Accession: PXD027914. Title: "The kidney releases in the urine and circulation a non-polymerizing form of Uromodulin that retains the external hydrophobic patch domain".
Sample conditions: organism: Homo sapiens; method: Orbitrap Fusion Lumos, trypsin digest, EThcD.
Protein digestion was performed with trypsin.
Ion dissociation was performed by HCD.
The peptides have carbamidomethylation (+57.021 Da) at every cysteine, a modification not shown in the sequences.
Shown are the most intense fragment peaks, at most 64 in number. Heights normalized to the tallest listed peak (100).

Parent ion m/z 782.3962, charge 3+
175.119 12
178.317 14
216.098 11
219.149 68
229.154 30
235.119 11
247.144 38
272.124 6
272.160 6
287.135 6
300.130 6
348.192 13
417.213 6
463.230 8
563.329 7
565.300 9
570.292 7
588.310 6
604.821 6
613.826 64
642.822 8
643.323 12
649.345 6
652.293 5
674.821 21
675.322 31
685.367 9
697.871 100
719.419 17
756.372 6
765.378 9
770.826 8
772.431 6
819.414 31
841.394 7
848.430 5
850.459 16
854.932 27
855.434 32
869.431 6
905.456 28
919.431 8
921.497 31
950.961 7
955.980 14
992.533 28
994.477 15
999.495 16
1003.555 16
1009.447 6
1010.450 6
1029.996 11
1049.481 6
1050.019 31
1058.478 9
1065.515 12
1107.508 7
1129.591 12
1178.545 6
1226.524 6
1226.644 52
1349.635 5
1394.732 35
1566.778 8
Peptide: FVTSTTAAGDPAPHAAMGVFAGIR
Confidence: very high
PTMs: none
Formula: C104H161N29O31S
Calculated mass: 2344.1634 Da
Error: +1.4 ppm
Bonds covered: 17 of 23
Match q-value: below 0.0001
Measured neutral mass: 2344.167 Da
Residues the ladder does not order: F1-V2, G9-D10, G18-V19, F20-I23
Fragment ions:
y1	175.119
y5	563.329
y7	719.419
y8	850.459
y9	921.497
y10	992.533
y11	1129.591
y11(2+)	565.300
y12	1226.644
y12(2+)	613.826
y13(2+)	649.345
y14	1394.732
y14(2+)	697.871
y16	1566.778
y17(2+)	819.414
y18(2+)	854.932
y19(2+)	905.456
y20(2+)	955.980
y21(2+)	999.495
y22(2+)	1050.019
b2	247.144
b3	348.192
b4-H2O	417.213
a2	219.149
PH internal	235.119
y18(2+) iso1	855.434